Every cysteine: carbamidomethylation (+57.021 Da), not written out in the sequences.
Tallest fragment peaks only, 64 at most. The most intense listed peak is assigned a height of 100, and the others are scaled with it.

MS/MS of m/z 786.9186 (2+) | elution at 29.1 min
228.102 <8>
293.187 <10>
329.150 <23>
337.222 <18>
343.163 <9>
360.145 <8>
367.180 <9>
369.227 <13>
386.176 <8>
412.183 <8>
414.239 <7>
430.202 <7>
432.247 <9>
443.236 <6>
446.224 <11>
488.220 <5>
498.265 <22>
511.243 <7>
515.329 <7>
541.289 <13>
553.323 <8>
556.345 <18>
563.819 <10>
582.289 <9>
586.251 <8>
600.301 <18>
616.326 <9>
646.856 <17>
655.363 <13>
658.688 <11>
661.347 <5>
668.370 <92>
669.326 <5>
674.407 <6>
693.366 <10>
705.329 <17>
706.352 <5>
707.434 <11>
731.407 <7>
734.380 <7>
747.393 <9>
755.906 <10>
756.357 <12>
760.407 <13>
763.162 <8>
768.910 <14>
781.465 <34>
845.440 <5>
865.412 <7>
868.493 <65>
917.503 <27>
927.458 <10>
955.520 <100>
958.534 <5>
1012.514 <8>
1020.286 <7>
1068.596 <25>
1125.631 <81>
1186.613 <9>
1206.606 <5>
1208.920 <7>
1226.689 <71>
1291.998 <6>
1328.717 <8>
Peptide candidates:
  SASTTGLSSLGLEPPR (99%)
Chemical formula: C66H113N19O25
Theoretical neutral mass: 1571.8155 Da
Share of listed intensity explained: 57%
Bond coverage: 9 of 15
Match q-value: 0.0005
Order not shown by the fragments: S1-T4, G11-L12, P14-R16
Peak annotations: 369.227: y3+, 498.265: y4+, 668.370: y6+, 781.465: y7+, 868.493: y8+, 955.520: y9+, 1068.596: y10+, 1125.631: y11+, 1226.689: y12+, 705.329: b8+, 655.363: y13-H2O++, 734.380: y15-H2O++, 228.102: b3-H2O+, 329.150: b4-H2O+, 600.301: b7-H2O+, 1186.613: b13-H2O+

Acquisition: Derived from Phytophthora nicotianae. Sample conditions: material: zoospore cell body membrane fraction; time: zoospore stage; medium: V8 liquid medium, then 2% water agar for 7 days, zoospores released in water; extract: membrane-enriched (Mem-PER), SDS-PAGE gel band in-gel tryptic digest. The peptides result from digestion with trypsin. For these measurements the instrument was timsTOF Pro.